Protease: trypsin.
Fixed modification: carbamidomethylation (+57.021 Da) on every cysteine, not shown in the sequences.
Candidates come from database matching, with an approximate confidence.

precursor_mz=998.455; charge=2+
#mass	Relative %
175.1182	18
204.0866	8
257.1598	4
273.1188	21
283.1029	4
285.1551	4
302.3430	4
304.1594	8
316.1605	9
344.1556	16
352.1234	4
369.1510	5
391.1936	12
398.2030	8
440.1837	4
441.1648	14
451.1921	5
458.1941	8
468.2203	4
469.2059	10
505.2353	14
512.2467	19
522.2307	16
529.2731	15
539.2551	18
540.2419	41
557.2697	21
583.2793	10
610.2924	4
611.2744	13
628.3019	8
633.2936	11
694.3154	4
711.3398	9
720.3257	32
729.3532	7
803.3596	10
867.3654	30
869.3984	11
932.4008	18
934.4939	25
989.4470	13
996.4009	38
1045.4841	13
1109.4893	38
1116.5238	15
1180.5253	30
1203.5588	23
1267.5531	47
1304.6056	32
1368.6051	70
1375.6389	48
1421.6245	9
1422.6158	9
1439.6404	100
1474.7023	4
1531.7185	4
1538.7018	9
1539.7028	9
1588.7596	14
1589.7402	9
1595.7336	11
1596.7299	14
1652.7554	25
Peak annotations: 175.1182 (y1); 304.1594 (y2); 391.1936 (y3); 505.2353 (y4); 633.2936 (y5); 720.3257 (y6); 867.3654 (y7); 996.4009 (y8); 1109.4893 (y9); 1180.5253 (y10); 1267.5531 (y11); 1368.6051 (y12); 1439.6404 (y13); 1538.7018 (y14); 1595.7336 (y15); 1652.7554 (y16); 273.1188 (b3); 344.1556 (b4); 458.1941 (b6); 557.2697 (b7); 628.3019 (b8); 729.3532 (b9); 803.3596 (y7-64); 932.4008 (y8-64); 1045.4841 (y9-64); 1116.5238 (y10-64); 1203.5588 (y11-64); 1304.6056 (y12-64); 1375.6389 (y13-64); 1421.6245 (y13-18); 1422.6158 (y13-17); 1474.7023 (y14-64); 1588.7596 (y16-64); 440.1837 (b6-18); 441.1648 (b6-17); 539.2551 (b7-18); 540.2419 (b7-17); 610.2924 (b8-18); 611.2744 (b8-17); 711.3398 (b9-18); 869.3984 (b11-18); 316.1605 (a4); 529.2731 (a7); 989.4470 (p-18^2); 285.1551 (AGGV internal); 1539.7028 (y14+i); 1596.7299 (y15+i)
Putative peptide: ASNAGGVATSALEM[+15.9949]SQNSQ[+0.9840]R
Reliability: almost certain, 98%
Could also be: nothing close
Chemical formula: C77H130N26O34S; Explained intensity: 87%; Observed mass: 1994.895 Da